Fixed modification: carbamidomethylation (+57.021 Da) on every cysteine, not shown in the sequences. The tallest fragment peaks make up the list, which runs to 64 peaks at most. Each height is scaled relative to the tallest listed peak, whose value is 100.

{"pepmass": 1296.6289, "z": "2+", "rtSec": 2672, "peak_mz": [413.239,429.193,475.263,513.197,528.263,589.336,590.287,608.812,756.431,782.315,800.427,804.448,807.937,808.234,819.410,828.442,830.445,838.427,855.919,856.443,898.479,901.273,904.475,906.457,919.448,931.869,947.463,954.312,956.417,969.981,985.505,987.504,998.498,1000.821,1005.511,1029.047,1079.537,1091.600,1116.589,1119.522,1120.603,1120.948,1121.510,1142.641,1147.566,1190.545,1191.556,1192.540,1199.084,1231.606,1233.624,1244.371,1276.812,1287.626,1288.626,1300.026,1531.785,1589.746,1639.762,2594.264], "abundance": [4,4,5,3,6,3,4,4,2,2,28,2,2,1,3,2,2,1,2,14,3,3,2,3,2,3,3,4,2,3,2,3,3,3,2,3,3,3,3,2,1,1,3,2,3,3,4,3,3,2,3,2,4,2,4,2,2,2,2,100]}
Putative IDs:
#1 LVEADGGTLFLDEIGDM(ox)PLDAQTR, probability 99%
Calculated monoisotopic mass: 2591.2425 Da | Error: +0.3 ppm | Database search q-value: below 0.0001 | From protein: DNA-binding transcriptional regulator NtrC (ntrC, A0A0H3C8A1) | Taxon: Caulobacter vibrioides | Precursor neutral mass: 2591.243 Da | Stretches of unproven order: L1-V2, E3-A4, G6-L9, E13-I14, G15-D16, P18-L19, A21-R24
Peaks accounted for:
mz,ion
475.263,y4
590.287,y5 +D
800.427,y7 +PL
947.463,y8 +M(ox)
1119.522,y10 +GD
1589.746,y14
1190.545,y22++
413.239,b4
528.263,b5 +D
856.443,b9
1116.589,b11 +FL
1231.606,b12 +D
838.427,b9-H2O
985.505,b10-H2O
828.442,a9
1287.626,p-H2O++

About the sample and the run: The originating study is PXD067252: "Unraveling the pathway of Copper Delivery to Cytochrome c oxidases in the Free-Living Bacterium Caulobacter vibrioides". The biological source of the sample is Caulobacter vibrioides NA1000. Conditions of this sample: strain: NA1000; material: whole cells. Digestion was done with trypsin. For these measurements the instrument was timsTOF Pro.